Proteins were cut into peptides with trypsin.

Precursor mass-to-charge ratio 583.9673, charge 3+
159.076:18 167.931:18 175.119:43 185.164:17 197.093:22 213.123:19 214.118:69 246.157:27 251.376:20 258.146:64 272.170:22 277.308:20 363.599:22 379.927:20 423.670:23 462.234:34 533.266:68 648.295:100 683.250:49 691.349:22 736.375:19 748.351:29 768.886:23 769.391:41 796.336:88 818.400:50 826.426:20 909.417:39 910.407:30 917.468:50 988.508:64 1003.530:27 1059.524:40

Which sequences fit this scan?
VNVGPSHAAVAVDASEAR - confident, 99%

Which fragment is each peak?
y(6)	648.295
b(2)	214.118
y(5)	533.266
y(10)	988.508
y(9)	917.468
y(8)	818.400
y(1)	175.119
y(16)^2 M+1	769.391
y(11)	1059.524
y(4)	462.234
b(11)	1003.530
y(2)	246.157
y(16)^2	768.886
b(2)-17	197.093
b(7)	691.349
int(AS)	159.076

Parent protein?
Manganese transporter SMF1 (SMF1, P38925), residues 2 to 19.